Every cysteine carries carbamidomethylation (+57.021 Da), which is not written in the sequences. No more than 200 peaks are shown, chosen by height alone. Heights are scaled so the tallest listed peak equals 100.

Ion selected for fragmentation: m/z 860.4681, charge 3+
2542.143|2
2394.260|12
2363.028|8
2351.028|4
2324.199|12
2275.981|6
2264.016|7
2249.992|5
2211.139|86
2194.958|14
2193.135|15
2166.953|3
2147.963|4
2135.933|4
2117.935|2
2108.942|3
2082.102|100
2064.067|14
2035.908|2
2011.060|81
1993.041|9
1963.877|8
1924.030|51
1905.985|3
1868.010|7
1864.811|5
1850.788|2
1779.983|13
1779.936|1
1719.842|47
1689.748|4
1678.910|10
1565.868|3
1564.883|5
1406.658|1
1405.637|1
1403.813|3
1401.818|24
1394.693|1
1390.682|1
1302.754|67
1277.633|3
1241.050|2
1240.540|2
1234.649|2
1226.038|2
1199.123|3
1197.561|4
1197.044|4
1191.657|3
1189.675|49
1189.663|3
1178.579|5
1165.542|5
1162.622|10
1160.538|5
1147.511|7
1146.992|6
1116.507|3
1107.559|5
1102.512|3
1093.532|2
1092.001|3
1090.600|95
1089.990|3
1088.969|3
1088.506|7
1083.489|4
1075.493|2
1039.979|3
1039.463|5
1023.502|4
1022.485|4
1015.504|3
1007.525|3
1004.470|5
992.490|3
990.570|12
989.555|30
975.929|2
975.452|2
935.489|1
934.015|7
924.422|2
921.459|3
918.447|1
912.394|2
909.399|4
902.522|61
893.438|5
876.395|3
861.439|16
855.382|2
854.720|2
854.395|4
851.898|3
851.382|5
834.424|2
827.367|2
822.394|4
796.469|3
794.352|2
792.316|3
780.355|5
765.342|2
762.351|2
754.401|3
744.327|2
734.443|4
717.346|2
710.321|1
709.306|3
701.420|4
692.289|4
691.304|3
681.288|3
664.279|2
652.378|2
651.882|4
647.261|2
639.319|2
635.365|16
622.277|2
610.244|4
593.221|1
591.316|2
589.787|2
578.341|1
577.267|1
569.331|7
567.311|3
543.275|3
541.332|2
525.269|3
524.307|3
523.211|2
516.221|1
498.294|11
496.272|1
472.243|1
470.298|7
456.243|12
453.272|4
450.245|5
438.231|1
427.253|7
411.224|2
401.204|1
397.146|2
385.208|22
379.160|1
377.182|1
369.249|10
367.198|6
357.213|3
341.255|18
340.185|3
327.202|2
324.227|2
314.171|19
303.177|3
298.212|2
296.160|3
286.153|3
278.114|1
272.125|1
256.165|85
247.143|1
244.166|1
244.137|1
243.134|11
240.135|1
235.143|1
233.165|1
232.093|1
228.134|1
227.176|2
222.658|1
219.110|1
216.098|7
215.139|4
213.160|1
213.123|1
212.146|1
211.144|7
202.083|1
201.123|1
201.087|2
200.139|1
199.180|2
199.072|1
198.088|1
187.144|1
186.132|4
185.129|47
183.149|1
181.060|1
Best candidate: LAALEASGSTNYVLVTSPAVGKFQR
Probability correct: 0.99
Alternatives: none close
Modifications: none; Elemental formula: C115H187N31O36; Calculated mass: 2578.3755 Da; Precursor error: +2.7 ppm; Backbone bonds with an ion: 21 of 24
Peaks accounted for: 2082.10 (y20), 1090.60 (y10), 2211.14 (y21), 256.17 (b3), 2011.06 (y19), 1302.75 (y12), 902.52 (y8), 1924.03 (y18), 185.13 (b2), 989.56 (y9), 1401.82 (y13), 385.21 (internal AALE), 314.17 (internal ALE), 341.26 (a4), 635.37 (y5), 2193.14 (y21-H2O), 2064.07 (y20-H2O), 1779.98 (y16), 2324.20 (y22), 243.13 (internal LE), 498.29 (b5), 369.25 (b4), 1162.62 (y22++), 1678.91 (y15), 1993.04 (y19-H2O), 934.02 (y17++), 216.10 (internal TN), 470.30 (a5), 569.33 (b6), 450.25 (y3), 1178.58 (b12), 1564.88 (y14), 1160.54 (b12-H2O), 215.14 (internal LE-CO), 651.88 (y12++), 734.44 (y6), 186.13 (b2 13C), 701.42 (y13++), 1277.63 (b13), 303.18 (y2), 1015.50 (b11), 1189.66 (y11), 296.16 (internal ALE-H2O), 286.15 (y2-NH3), 652.38 (y12++ 13C), 541.33 (a6), 201.09 (internal EA), 578.34 (y4), 213.16 (internal VL), 278.11 (internal NY), 377.18 (internal NYV), 379.16 (internal TNY), 401.20 (internal LEAS), 244.14 (internal LE 13C), 201.12 (internal VT), 228.13 (internal AVG), 198.09 (internal TN-H2O), 232.09 (internal SGS)

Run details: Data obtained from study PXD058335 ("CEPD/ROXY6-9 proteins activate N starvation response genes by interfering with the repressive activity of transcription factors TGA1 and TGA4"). Sample origin: Arabidopsis thaliana. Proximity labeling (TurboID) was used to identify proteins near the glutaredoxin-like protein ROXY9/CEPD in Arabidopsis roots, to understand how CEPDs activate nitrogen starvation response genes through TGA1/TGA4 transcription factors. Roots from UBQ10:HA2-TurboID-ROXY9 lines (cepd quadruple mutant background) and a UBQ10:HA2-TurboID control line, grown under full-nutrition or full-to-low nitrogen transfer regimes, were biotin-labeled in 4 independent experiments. Experimental condition: strain: Col-0; material: root; treatment: biotin 150 µM, 1 h; extract: streptavidin pull-down of biotinylated proteins. Proteolysis was carried out with trypsin. Note that the instrument was Q Exactive HF. These are deconvoluted peaks, so an ion of higher charge, the precursor included, can appear at its 1+ m/z.